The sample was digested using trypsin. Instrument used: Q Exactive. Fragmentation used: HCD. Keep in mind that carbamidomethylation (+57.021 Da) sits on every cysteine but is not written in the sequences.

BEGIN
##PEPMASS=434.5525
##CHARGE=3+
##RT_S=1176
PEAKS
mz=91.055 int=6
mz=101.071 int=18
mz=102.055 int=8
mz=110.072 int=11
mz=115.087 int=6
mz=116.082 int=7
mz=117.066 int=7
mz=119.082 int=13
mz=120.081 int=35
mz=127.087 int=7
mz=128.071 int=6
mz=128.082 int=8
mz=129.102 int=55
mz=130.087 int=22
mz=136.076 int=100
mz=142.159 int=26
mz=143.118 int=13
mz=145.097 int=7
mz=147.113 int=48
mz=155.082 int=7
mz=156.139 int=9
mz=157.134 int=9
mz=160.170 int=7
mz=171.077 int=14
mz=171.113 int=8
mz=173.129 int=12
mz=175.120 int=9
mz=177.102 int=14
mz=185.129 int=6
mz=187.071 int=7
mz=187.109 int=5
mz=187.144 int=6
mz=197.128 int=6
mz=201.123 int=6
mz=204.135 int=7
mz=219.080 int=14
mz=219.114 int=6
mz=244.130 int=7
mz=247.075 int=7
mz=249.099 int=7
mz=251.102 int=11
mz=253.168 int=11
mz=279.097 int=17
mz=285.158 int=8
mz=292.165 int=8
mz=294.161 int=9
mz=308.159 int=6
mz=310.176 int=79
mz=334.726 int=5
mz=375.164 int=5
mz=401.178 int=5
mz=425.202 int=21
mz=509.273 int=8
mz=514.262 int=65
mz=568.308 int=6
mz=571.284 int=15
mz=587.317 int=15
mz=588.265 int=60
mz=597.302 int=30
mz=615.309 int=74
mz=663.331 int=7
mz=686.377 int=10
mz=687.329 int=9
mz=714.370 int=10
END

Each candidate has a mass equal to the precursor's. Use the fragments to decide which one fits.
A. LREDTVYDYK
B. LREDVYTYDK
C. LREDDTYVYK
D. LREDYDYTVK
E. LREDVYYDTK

A
A count of matched b and y ions gives 9 for A, 3 for B, 3 for C, 2 for D and 2 for E.

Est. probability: 0.99
Assignments: 147.113: y1 +K; 310.176: y2 +Y; 425.202: y3 +D; 588.265: y4 +Y; 687.329: y5 +V; 514.262: b4; 615.309: b5 +T; 308.159: b5^2; 714.370: b6 +V; 129.102: y1-H2O; 130.087: y1-NH3; 292.165: y2-H2O; 253.168: b2-NH3; 127.087: b2-NH3^2; 597.302: b5-H2O; 587.317: a5; 686.377: a6; 173.129: TV-CO internal; 201.123: TV internal; 251.102: YD-CO internal; 279.097: YD internal; 401.178: RED internal; 102.055: immonium E; 136.076: immonium Y